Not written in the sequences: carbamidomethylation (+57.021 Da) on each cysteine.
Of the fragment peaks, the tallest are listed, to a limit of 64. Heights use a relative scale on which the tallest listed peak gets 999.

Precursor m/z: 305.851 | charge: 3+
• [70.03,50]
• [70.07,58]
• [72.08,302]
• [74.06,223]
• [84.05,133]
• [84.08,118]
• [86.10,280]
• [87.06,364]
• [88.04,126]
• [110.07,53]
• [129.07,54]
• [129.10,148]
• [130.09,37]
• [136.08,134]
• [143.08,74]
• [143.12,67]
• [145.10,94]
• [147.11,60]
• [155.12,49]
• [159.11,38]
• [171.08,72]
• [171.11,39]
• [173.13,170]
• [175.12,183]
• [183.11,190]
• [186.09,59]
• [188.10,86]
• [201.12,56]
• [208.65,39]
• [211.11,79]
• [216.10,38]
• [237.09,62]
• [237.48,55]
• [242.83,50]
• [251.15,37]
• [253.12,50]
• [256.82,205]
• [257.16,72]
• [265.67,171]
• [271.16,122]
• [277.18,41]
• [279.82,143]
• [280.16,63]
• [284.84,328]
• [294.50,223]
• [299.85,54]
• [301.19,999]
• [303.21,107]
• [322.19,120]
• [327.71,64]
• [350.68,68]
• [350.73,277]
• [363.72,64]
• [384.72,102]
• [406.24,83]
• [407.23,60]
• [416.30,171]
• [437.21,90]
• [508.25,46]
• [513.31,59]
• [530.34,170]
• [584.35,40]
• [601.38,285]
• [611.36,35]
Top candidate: NTVANLKR, 0.99
Calculated monoisotopic mass: 914.5298 Da | Explained intensity: 58% | Backbone bonds with an ion: 6 of 7 | Residues the ladder does not order: N1-T2
Annotation: 72.08 imm. V; 74.06 imm. T; 84.08 imm. K-NH3; 86.10 imm. L/I; 87.06 a1; 143.12 VA-CO internal; 171.11 VA internal; 173.13 TV-CO internal; 175.12 y1; 183.11 TV-H2O internal; 186.09 AN internal; 188.10 a2; 201.12 TV internal; 208.65 y3 2+; 216.10 b2; 257.16 y4-NH3 2+; 265.67 y4 2+; 299.85 parent-H2O 3+; 301.19 y5 2+; 303.21 y2; 350.73 y6 2+; 416.30 y3; 513.31 y4-NH3; 530.34 y4; 584.35 y5-NH3; 601.38 y5

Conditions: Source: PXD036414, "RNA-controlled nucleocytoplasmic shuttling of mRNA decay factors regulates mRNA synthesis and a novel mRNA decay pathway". The specimen is from Saccharomyces cerevisiae. The sample: treatment: anti-FLAG pull-down (bait Xrn1-FLAG); extract: SDS-PAGE in-gel tryptic digest. For digestion, trypsin was used. Precursors were fragmented using HCD; instrument: Q Exactive.